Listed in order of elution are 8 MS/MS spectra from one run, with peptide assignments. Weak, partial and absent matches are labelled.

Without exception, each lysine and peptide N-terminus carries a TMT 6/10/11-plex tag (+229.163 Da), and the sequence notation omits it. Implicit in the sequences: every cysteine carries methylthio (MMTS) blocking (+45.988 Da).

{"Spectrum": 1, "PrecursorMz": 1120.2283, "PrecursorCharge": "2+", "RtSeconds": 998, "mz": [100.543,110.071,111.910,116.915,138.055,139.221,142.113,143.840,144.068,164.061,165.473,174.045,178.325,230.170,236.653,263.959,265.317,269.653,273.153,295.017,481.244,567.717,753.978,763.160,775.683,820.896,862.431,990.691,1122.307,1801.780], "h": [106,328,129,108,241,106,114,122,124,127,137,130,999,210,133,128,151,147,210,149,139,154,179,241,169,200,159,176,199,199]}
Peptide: none found
Neutral mass: 2238.442 Da

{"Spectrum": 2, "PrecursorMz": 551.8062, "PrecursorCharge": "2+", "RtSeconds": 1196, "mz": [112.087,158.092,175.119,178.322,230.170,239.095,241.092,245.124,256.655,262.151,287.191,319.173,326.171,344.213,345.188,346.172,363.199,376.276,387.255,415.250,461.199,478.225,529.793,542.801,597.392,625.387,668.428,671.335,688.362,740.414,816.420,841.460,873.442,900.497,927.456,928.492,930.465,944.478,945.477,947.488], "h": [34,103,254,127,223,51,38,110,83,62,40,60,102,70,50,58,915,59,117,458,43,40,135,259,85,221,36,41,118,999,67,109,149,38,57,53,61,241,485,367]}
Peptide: GGAPLDTSR
Conf.: strong, 95%
PTMs: only the fixed ones
Monoisotopic mass: 1101.5981 Da
Backbone bonds with an ion: 7 of 8
Protein: Myosin-binding protein C, fast-type (Mybpc2, Q5XKE0)
Neutral mass: 1101.598 Da
Order taken from the database: P4-L5
Peaks accounted for: b6 (740.414); y3 (363.199); b3 (415.250); parent-H2O^2 (542.801); y1 (175.119); tag ion (230.170); b5 (625.387); y6 (688.362); a3 (387.255); y2-NH3 (245.124); b7 (841.460); y1-NH3 (158.092); internal PLD (326.171); a5 (597.392); b2 (344.213); y8 (816.420); y2 (262.151); y3-NH3 (346.172); b8 (928.492); y3-H2O (345.188); y4-NH3 (461.199); y6-NH3 (671.335); y4 (478.225); b1 (287.191); a8 (900.497); imm(R-NH3) (112.087)

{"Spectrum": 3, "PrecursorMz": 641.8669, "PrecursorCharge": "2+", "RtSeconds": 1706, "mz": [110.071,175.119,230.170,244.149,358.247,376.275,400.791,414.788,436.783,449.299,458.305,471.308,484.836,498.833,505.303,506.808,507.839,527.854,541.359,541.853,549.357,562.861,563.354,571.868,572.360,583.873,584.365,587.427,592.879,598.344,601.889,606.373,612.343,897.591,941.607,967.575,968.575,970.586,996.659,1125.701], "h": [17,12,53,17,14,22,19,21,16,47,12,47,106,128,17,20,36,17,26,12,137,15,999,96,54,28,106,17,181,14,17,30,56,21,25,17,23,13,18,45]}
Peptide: no confident match
Neutral mass: 1281.719 Da

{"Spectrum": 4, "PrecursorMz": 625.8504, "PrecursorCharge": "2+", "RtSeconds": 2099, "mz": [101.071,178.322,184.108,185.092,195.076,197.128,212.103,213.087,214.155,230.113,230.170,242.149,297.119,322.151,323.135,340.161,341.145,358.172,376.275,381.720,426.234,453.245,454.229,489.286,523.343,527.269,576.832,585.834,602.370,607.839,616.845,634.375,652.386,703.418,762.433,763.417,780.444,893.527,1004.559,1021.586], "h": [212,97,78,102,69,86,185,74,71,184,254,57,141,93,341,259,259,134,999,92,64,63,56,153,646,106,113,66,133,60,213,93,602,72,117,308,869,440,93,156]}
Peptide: none found
Neutral mass: 1249.686 Da

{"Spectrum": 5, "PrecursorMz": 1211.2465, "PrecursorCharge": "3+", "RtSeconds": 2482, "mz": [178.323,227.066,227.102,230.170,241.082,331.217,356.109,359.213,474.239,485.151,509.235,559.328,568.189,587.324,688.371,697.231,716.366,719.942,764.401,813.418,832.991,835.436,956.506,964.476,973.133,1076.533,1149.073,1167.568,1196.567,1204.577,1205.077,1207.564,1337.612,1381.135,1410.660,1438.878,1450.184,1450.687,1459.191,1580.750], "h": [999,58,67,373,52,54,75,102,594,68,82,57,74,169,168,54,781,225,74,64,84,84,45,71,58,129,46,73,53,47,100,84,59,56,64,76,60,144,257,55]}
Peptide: EDLEPPAQDQEAKEQEENEEAKSGED
Conf.: strong, 90%
PTMs: only the fixed ones
Monoisotopic mass: 3630.7265 Da
Backbone bonds with an ion: 10 of 25
Protein: Gamma-synuclein (Sncg, Q9Z0F7)
Neutral mass: 3630.718 Da
Order taken from the database: P6-D9, Q10-E17, N18-E19, K22-D26
Peaks accounted for: b4 (716.366); b2 (474.239); tag ion (230.170); b3 (587.324); a4 (688.371); y22-NH3^2 13C (1450.687); b1 (359.213); y17^2 13C (1205.077); y6 (835.436); y9 (1207.564); internal PPAQD (509.235); y5 (764.401); y7 (964.476); b5 (813.418); y22-NH3^2 (1450.184); a3 (559.328); a1 (331.217); y17^2 (1204.577)

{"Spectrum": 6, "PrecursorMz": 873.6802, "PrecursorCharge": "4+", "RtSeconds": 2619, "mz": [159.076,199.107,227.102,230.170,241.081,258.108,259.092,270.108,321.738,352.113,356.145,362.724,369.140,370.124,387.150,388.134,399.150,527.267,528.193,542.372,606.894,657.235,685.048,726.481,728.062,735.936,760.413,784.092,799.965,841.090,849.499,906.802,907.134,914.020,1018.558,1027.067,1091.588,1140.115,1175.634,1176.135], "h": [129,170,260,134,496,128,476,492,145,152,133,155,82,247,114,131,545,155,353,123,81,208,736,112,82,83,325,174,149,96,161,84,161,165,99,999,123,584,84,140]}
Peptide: TQLQHKFEQVVALMENNIYECYSEA
Conf.: weak, 45%
Runners-up: something unlisted (weak, 55%)
Neutral mass: 3490.692 Da
Peaks accounted for: b10^2 (849.499); b9^2 (799.965); tag ion (230.170); b8^2 (735.936)

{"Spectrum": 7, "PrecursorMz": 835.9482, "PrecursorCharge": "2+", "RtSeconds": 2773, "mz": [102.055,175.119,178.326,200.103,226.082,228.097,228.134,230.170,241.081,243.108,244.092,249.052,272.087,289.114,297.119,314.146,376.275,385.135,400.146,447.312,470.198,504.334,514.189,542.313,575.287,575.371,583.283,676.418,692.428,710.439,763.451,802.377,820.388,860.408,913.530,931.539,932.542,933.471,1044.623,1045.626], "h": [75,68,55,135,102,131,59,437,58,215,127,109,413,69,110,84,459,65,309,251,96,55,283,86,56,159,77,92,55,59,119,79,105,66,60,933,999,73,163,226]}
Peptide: unidentified
Neutral mass: 1669.882 Da

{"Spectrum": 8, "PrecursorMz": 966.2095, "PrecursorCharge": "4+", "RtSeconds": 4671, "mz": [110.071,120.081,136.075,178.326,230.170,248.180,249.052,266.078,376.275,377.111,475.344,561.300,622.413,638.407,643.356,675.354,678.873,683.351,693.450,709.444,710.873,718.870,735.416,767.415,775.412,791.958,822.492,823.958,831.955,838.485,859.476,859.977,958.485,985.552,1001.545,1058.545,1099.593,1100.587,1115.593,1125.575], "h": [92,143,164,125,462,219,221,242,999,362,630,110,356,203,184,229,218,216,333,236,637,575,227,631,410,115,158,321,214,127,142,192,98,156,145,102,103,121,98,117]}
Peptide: LTEDEVEKLM[Oxidation]AGQEDS[Phospho]NGCINYEAFVK
Conf.: moderate, 75%
Runners-up: LT[Phospho]EDEVEKLM[Oxidation]AGQEDSNGCINYEAFVK (very weak, 15%); something unlisted (very weak, 10%)
Protein: Myosin light chain 3 (Myl3, P09542)
Neutral mass: 3860.809 Da
Peaks accounted for under the best match: y1 (376.275); y2 (475.344); tag ion (230.170); y3 (622.413); y4 (693.450); b10^2 (831.955); imm(Y) (136.075); y5 (822.492); y6 (985.552); imm(F) (120.081); y7 13C (1100.587); y7 (1099.593)

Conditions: The sample was prepared from Mus musculus. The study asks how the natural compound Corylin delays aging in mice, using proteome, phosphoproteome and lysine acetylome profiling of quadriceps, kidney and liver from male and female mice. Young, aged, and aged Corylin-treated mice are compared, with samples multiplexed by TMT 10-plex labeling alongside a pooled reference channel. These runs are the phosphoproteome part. The sample: strain: C57BL/6J; material: quadriceps muscle; extract: TiO2 phosphopeptide enrichment (acetyl-lysine flow-through); sex: female; mixed groups: young, aged, aged + Corylin, pooled reference. Proteolytic enzyme: trypsin. Instrument = Orbitrap Fusion Lumos.